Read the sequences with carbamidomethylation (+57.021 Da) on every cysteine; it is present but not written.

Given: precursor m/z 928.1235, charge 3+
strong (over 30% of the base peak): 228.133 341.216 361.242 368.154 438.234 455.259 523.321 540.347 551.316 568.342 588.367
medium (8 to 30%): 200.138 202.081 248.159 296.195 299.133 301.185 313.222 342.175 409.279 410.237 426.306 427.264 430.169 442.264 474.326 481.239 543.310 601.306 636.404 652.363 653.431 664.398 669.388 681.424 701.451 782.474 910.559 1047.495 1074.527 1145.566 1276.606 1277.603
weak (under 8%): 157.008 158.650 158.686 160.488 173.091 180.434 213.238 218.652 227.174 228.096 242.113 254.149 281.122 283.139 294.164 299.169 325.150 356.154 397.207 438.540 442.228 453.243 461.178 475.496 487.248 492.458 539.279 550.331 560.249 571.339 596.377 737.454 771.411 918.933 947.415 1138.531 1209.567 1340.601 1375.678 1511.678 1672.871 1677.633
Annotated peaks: y3 +GPK (301.185), y5 +YH (601.306), y7 +AV (771.411), y10 +GM[+15.9949]Y (1138.531), y11 +A (1209.567), y12 +M (1340.601), b2 +AT (173.091), b5 +SNI (487.248), b9 (947.415), y6-NH3^2+ (342.175), y10-CH4SO (1074.527), y11-CH4SO (1145.566), y12-CH4SO (1276.606), y13-CH4SO (1375.678), y16-CH4SO (1672.871), b3-H2O (242.113), b4-H2O (356.154), y12-CH4SO 13C (1277.603)
Best hit: ATSNICTAQVLLAVMAGM[+15.9949]YAVYHGPK [0.90]
Mods: oxidation on M18; Calculated mass: 2781.3652 Da; Intensity explained: 13%; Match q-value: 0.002; Species: Flavobacterium johnsoniae; Precursor neutral mass: 2781.349 Da

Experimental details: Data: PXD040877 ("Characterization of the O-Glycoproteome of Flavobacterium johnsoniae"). The biological material was derived from Flavobacterium johnsoniae UW101. Sample details: strain: UW101; material: soluble fraction; extract: SDS-PAGE gel bands, trypsin digest. The digest was prepared with trypsin. Instrument = Orbitrap Fusion Lumos.